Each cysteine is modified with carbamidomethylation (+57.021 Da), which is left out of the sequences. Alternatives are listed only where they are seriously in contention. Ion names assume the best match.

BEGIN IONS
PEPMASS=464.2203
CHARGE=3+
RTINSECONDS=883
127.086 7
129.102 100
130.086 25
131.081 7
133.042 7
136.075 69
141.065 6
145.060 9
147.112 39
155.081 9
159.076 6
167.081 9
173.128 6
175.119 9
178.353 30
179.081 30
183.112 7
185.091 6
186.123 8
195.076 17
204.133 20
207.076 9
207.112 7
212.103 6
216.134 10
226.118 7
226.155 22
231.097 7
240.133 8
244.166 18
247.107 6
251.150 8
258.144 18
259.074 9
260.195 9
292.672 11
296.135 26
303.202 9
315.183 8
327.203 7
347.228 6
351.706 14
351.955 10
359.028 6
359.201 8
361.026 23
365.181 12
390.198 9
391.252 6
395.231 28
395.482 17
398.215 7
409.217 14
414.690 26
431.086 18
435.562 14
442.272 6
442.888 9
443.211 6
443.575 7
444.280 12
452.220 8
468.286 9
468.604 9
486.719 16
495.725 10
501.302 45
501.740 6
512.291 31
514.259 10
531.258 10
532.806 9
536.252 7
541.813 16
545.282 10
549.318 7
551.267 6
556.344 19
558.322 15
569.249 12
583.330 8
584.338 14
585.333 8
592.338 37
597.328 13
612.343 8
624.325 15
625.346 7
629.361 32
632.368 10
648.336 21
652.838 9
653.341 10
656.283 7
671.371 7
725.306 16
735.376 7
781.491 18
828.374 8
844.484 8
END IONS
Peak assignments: 129.102 y(1)-H2O | 130.086 y(1)-NH3 | 131.081 a(2) | 133.042 C(cam) immonium | 141.065 b(2)-H2O | 147.112 y(1) | 159.076 b(2) | 260.195 y(2) | 296.135 b(3) | 347.228 y(3) | 409.217 b(4) | 442.888 parent-CH4SO^3+ | 444.280 y(4) | 501.302 y(5) | 569.249 b(5) | 584.338 y(6)-CH4SO | 648.336 y(6) | 656.283 b(6) | 671.371 y(7)-CH4SO | 725.306 b(7)-H2O | 735.376 y(7)
Match: SAHICSSM(ox)GPSIK (confident, 99%)
Mods: oxidation on M8
Elemental formula: C56H95N17O20S2
Calculated mass: 1389.6381 Da
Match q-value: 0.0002
Stretches of unproven order: S1-A2

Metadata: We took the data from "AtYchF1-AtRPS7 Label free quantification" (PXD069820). The biological material was derived from Arabidopsis thaliana. Experimental condition: material: whole seedlings; time: 11 days old. Digest: trypsin. Acquired on Orbitrap Fusion Lumos with HCD.